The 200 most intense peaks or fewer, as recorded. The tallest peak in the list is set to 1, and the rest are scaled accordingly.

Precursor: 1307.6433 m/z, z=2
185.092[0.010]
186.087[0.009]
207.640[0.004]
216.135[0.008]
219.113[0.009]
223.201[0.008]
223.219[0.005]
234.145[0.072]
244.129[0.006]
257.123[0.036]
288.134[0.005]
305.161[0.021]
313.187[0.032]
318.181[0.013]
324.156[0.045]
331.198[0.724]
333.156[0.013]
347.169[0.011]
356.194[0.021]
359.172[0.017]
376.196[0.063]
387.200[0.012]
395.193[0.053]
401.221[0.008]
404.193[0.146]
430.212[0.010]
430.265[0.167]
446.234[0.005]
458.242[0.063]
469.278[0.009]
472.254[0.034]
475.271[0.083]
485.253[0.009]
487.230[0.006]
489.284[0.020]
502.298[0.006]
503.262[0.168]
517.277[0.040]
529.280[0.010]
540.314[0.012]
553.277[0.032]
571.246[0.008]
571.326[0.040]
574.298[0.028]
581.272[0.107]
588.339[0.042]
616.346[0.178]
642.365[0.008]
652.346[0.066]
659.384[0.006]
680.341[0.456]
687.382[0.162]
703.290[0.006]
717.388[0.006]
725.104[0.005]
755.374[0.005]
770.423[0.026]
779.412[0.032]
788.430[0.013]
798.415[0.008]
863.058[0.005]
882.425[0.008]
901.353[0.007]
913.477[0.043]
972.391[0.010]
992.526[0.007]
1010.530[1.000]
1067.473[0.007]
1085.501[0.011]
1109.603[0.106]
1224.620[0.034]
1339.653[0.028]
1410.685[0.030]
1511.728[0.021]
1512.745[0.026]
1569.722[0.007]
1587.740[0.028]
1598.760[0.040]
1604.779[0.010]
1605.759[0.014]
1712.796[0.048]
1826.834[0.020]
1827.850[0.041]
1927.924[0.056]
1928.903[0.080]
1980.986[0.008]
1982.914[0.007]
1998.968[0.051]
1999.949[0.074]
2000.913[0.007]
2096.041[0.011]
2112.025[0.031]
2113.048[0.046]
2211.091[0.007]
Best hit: GGAFAVLATNNSTADDVPPEAWVPSK, confident
Calculated mass: 2613.2711 Da | Error: +0.4 ppm | Bond coverage: 18 of 25 | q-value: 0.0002 | Source protein: Copper-containing nitrite reductase (nirK, A0A060HKX3) | Stretches of unproven order: G1-A3, P19-W22, S25-K26
Explained peaks: 1010.530 (y9), 331.198 (y3), 680.341 (int. PPEAWV), 616.346 (b7), 503.262 (b6), 430.265 (y4), 687.382 (b8), 404.193 (b5), 581.272 (int. PPEAW), 1109.603 (y10), 234.145 (y2), 376.196 (a5), 395.193 (int. PPEA), 324.156 (int. PPE), 913.477 (y8), 1598.760 (y15), 1224.620 (y11), 313.187 (y3-H2O), 2112.025 (y20), 1410.685 (y13), 1339.653 (y12), 1587.740 (b17-NH3), 770.423 (b9-H2O), 1511.728 (y14), 305.161 (a4), 333.156 (b4), 318.181 (int. FAV), 788.430 (b9), 347.169 (int. GAFA), 185.092 (int. PS), 219.113 (int. AF), 186.087 (b3), 485.253 (b6-H2O), 798.415 (y7-H2O), 216.135 (y2-H2O), 2211.091 (y21), 992.526 (y9-H2O), 659.384 (a8)

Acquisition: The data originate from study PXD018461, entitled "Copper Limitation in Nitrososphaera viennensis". The sample material stems from Nitrososphaera viennensis EN76. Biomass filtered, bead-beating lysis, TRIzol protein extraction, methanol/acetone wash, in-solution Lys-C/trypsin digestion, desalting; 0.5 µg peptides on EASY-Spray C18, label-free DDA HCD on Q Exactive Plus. The sample: strain: EN76; material: cells; treatment: copper limitation (TETA chelator); time: 13 days; extract: TRIzol protein extract. Peptides were generated by digestion with trypsin. Note that the instrument was Q Exactive Plus. These are deconvoluted peaks, so an ion of higher charge, the precursor included, can appear at its 1+ m/z.